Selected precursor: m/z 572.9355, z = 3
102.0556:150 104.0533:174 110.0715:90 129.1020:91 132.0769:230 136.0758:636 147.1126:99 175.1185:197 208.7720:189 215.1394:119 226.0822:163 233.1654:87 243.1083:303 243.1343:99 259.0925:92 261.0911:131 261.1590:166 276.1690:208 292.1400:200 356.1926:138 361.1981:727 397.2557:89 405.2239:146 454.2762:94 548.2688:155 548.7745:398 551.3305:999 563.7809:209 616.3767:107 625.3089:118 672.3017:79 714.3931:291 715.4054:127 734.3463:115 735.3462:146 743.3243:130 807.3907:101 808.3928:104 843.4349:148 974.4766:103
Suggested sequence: NQIEEEMEYPGHIK [99%]
Formula: C74H113N19O26S; Precursor error: +1.3 ppm; Protein match: Ribonuclease Y (rny, A0A3Q8CYA6); Species: Liquorilactobacillus hordei; Measured neutral mass: 1715.785 Da; Order taken from the database: N1-Q2, H12-I13
Interpreted peaks: 147.11 y1, 397.26 y3, 454.28 y4, 551.33 y5, 276.17 y5^2, 714.39 y6, 843.43 y7, 974.48 y8, 243.11 b2, 356.19 b3, 743.32 b6, 129.10 y1-18, 672.30 y11-18^2, 226.08 b2-17, 215.14 int IE-28, 243.13 int IE, 259.09 int EE, 261.09 int EM, 292.14 int PGH, 405.22 int PGHI, 102.06 E immonium, 104.05 M immonium, 110.07 H immonium, 136.08 Y immonium

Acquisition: The proteins were cleaved with trypsin. MS/MS on Q Exactive HF, fragmentation by HCD.